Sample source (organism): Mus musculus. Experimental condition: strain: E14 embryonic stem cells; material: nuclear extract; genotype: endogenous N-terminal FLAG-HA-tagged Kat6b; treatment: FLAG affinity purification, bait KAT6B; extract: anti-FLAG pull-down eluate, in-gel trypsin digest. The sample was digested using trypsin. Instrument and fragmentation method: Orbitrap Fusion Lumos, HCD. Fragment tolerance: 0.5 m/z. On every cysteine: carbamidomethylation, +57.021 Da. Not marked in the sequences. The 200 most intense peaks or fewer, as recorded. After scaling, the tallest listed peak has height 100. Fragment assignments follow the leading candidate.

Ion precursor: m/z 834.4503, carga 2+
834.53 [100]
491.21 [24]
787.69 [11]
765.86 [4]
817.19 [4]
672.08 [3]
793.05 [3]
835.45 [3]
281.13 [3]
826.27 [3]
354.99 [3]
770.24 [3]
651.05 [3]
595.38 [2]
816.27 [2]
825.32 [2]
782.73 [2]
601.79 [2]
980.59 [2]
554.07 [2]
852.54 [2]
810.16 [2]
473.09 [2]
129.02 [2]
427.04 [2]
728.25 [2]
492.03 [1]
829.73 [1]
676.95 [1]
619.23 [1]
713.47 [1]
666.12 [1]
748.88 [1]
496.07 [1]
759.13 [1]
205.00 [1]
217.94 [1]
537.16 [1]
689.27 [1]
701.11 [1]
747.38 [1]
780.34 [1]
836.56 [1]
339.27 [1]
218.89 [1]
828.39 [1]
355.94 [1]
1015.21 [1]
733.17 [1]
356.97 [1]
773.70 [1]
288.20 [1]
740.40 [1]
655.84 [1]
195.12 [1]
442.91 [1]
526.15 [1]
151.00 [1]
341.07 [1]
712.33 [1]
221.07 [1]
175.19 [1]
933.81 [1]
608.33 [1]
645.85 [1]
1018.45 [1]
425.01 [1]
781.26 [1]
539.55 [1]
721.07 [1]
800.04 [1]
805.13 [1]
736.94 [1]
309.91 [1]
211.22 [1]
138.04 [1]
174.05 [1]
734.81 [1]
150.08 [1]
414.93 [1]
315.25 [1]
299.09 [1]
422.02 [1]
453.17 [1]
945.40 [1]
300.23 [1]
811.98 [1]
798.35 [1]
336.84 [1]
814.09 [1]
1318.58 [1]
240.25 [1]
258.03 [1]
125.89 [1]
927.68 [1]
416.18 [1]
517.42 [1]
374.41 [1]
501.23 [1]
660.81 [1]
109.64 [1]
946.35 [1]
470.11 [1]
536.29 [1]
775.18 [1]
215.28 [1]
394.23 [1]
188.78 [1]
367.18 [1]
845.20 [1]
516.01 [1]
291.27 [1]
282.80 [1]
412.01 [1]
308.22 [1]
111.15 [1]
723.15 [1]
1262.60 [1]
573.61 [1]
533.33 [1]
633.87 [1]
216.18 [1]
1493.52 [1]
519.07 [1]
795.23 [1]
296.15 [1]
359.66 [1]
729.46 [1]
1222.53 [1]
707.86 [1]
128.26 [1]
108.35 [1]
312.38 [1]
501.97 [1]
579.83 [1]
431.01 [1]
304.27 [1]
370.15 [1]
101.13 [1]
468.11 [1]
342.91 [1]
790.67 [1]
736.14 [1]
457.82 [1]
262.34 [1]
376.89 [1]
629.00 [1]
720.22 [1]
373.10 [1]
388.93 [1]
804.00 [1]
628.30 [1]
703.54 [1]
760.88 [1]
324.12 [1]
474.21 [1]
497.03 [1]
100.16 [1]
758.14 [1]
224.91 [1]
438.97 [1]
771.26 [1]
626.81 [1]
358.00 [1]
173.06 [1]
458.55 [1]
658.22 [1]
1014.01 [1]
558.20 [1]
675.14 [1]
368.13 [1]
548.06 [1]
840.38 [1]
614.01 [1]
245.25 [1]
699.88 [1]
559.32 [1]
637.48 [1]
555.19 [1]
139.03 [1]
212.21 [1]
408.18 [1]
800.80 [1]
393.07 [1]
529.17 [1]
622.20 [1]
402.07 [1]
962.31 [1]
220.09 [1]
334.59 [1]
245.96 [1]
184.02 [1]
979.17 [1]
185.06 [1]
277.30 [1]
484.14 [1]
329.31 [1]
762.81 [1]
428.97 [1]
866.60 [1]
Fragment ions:
175.19 y_1 +R
288.20 y_2 +I
595.38 y_5 +VAH
852.54 y_7 +EQ
980.59 y_8 +K
491.21 y_8(2+)
770.24 y_13(2+)
315.25 b_3 +KAD
816.27 b_7
945.40 b_8 +E
798.35 b_7-H2O
825.32 prec-H2O(2+)
826.27 prec-NH3(2+)
Ranking:
1. KADMLEKEQVAHIR | secure, 99%
Modified residues: none; Molecular formula: C71H122N22O22S; Calculated mass: 1666.8825 Da; Bond coverage: 8 of 13; Stretches of unproven order: A2-D3, M4-E6, V10-H12